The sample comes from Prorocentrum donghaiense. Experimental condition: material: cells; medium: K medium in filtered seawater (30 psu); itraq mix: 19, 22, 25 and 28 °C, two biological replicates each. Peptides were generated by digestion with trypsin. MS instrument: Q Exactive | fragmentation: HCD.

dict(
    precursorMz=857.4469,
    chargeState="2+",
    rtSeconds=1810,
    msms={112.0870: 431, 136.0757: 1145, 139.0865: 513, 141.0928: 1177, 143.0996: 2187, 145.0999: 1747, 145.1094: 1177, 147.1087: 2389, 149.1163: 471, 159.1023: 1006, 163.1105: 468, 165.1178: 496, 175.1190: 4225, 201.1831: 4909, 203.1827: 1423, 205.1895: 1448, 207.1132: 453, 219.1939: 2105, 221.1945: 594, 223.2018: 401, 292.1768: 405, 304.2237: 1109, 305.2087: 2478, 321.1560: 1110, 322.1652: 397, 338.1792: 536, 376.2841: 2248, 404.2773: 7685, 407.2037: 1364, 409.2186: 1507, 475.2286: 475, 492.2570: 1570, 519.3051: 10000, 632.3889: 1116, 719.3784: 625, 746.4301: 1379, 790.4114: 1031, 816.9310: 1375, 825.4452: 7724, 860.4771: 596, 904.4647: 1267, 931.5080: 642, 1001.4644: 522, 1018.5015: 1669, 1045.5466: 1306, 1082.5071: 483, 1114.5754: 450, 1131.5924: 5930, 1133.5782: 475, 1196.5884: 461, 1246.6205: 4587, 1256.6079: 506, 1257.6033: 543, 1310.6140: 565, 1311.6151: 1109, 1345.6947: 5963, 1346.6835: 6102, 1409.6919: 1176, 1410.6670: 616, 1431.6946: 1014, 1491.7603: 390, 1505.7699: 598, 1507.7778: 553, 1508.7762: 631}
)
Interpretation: [iTRAQ8plex]-VDINNANIM[Oxidation]AYR - 99%
PTMs: an iTRAQ 8-plex tag on the N-terminus and oxidation on M9
Calculated mass: 1712.8823 Da
Mass error: -1.8 ppm
Share of listed intensity explained: 46%
Bond coverage: 10 of 11
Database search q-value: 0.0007
What each peak is: 112.0870 -> imm(R-NH3) | 136.0757 -> imm(Y) | 175.1190 -> y(1) | 305.2087 -> cleaved tag | 321.1560 -> y(2)-NH3 | 338.1792 -> y(2) | 376.2841 -> a(1) | 404.2773 -> b(1) | 409.2186 -> y(3) | 492.2570 -> y(4)-CH4SO | 519.3051 -> b(2) | 632.3889 -> b(3) | 719.3784 -> y(6)-CH4SO | 746.4301 -> b(4) | 790.4114 -> y(7)-CH4SO | 825.4452 -> p-CH4SO^2 | 860.4771 -> b(5) | 904.4647 -> y(8)-CH4SO | 931.5080 -> b(6) | 1018.5015 -> y(9)-CH4SO | 1045.5466 -> b(7) | 1082.5071 -> y(9) | 1310.6140 -> y(11)